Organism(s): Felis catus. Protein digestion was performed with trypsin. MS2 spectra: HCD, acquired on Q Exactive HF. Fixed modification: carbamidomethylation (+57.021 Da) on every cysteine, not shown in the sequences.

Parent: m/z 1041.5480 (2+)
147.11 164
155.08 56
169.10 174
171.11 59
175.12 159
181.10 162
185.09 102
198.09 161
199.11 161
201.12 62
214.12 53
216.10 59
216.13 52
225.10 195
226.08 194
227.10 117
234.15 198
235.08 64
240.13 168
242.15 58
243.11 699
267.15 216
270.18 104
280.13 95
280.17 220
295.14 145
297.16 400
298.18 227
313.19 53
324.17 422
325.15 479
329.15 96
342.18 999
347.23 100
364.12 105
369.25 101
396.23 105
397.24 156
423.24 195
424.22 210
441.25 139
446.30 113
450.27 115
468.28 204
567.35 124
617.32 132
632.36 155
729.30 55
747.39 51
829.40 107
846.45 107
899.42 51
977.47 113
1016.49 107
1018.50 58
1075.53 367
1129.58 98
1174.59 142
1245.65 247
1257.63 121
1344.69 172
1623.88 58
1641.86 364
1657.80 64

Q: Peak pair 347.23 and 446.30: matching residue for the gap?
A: The peaks are 99.07 apart, matching valine (V) with residue mass 99.07.

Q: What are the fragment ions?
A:
147.11	y1
234.15	y2
347.23	y3
446.30	y4
632.36	y6
747.39	y7
1018.50	y10
1075.53	y11
1174.59	y12
1245.65	y13
1344.69	y14
1641.86	y17
243.11	b2
342.18	b3
441.25	b4
216.13	y2-H2O
225.10	b2-H2O
226.08	b2-NH3
324.17	b3-H2O
325.15	b3-NH3
423.24	b4-H2O
424.22	b4-NH3
171.11	VA internal
181.10	PT-H2O internal
199.11	PT internal
201.12	TV internal
214.12	NV internal
270.18	VVA internal
280.17	VPT-H2O internal
298.18	VPT internal
313.19	NVV internal
329.15	VGGD internal
369.25	VVAV internal
397.24	VVPT internal
468.28	PTVVA internal
567.35	PTVVAV internal

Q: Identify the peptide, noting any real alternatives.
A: QNVVPTVVAVGGDVDADVLSK
Certainty: 0.99